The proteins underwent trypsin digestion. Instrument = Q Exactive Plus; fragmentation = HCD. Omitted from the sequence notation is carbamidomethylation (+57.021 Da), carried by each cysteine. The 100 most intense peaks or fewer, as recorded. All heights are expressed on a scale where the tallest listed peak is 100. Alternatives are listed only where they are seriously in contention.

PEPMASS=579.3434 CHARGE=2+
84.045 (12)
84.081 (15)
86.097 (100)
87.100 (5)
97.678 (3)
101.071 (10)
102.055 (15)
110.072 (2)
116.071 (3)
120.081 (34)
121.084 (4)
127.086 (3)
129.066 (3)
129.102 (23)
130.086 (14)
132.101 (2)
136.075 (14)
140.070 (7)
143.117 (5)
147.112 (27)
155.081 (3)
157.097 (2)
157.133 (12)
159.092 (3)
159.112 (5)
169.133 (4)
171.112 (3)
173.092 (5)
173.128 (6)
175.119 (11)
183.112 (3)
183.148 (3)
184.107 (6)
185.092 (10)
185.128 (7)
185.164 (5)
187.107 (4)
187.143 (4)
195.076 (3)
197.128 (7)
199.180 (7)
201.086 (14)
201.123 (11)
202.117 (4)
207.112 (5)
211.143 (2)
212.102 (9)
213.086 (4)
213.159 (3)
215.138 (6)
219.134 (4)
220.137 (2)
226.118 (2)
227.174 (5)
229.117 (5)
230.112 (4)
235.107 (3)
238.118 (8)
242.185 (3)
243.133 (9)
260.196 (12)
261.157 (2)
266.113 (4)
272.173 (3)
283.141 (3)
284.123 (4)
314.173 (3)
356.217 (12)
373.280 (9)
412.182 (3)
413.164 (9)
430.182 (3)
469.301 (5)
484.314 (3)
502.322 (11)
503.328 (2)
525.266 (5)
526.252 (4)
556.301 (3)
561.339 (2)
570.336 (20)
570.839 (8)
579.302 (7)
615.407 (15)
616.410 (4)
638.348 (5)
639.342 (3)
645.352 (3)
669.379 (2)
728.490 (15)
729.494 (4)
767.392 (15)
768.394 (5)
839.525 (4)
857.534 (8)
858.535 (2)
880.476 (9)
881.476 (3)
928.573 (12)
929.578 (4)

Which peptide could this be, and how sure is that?
#1 QTAELIELIK (very strong)

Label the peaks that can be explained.
Imm-E-H2O	84.05
Imm-K-NH3	84.08
Imm-L/I	86.10
Imm-L/I 13C	87.10
a1	101.07
Imm-E	102.06
y1-H2O	129.10
y1-NH3	130.09
y1	147.11
int TA-H2O	155.08
int TA	173.09
int LI-CO	199.18
int AE	201.09
a2	202.12
b2-H2O	212.10
b2-NH3	213.09
int EL-CO	215.14
int LI	227.17
b2	230.11
y2-H2O	242.19
int EL	243.13
y2	260.20
b3-H2O	283.14
b3-NH3	284.12
int AEL	314.17
int ELI	356.22
y3	373.28
b4-H2O	412.18
b4-NH3	413.16
int LIEL	469.30
y4-H2O	484.31
y4	502.32
y4 13C	503.33
b5-H2O	525.27
b5-NH3	526.25
parent-H2O++	570.34
parent-H2O++ 13C	570.84
y5	615.41
y5 13C	616.41
b6-H2O	638.35
y6	728.49
y6 13C	729.49
b7-H2O	767.39
b7-H2O 13C	768.39
y7-H2O	839.53
y7	857.53
y7 13C	858.54
b8-H2O	880.48
b8-H2O 13C	881.48
y8	928.57
y8 13C	929.58

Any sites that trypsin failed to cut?
No, none.